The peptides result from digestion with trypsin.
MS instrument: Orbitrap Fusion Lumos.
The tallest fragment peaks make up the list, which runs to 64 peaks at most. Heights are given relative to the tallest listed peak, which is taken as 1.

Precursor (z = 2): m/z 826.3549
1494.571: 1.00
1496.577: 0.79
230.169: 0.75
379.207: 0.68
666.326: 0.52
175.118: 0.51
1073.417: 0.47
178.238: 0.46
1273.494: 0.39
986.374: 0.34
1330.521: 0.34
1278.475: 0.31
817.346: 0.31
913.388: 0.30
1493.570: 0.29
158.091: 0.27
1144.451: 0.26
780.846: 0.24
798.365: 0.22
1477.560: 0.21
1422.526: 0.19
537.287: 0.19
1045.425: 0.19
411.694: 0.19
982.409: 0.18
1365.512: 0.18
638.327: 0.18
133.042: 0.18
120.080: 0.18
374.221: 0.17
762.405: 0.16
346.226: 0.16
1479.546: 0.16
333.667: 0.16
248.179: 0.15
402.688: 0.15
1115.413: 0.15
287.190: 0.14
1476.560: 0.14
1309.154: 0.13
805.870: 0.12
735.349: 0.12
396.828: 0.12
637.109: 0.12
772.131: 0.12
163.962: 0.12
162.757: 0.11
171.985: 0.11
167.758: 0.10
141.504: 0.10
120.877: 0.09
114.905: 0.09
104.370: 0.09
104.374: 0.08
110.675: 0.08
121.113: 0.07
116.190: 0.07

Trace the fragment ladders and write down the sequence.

Taking the precursor at m/z 826.3549 with its charge of 2+, we get a neutral mass of 1650.695 Da.

Starting from water plus a proton (19.018), the y series reads from the C-terminus:
y1 175.118: +156.100 = R
y3 379.207: +204.089 = a gap (could be F + G, in either order)
y 986.374: +607.167 = an open gap
y 1115.413: +129.039 = E
y 1278.475: +163.062 = Y
y 1365.512: +87.037 = S
What is left from the last y ion to MH+: 286.19 = G with the terminal +229.16

We read the b series from the N-terminus, starting from a proton (1.007):
b1 287.190: +286.183 = G with the terminal +229.16
b2 374.221: +87.031 = S
b3 537.287: +163.066 = Y
b4 666.326: +129.039 = E
b6 913.388: +247.062 = a gap (could be C(+57.02) + S, in either order)
b7 1073.417: +160.029 = C(+57.02)
b8 1144.451: +71.034 = A
b9 1273.494: +129.043 = E
b10 1330.521: +57.027 = G
Delta (MH+ - H2O - last b): 303.17 = a gap (could be F + R, in either order)

From b 1330.521, y 175.118 and the neutral mass: 147.07 = F

Together the steps give (tmt)-GSYE[247.062 Da]C(cam)AEGFR, with each open stretch written as its mass.

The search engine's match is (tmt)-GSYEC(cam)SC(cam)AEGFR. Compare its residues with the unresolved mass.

247.062: C(cam)S, 247.063 by calculation
Total: 1650.697 Da calculated, 1650.695 Da from the precursor.

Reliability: firm, 99%
Ion assignments: 175.12 (y1) | 379.21 (y3) | 986.37 (y8) | 1115.41 (y9) | 1278.48 (y10) | 1365.51 (y11) | 287.19 (b1) | 374.22 (b2) | 537.29 (b3) | 666.33 (b4) | 913.39 (b6) | 1073.42 (b7) | 1144.45 (b8) | 1273.49 (b9) | 1330.52 (b10) | 158.09 (y1-NH3) | 346.23 (a2) | 638.33 (a4) | 1045.43 (a7) | 817.35 (prec-H2O++) | 120.08 (immonium F) | 133.04 (immonium C(cam)) | 230.17 (cleaved tag)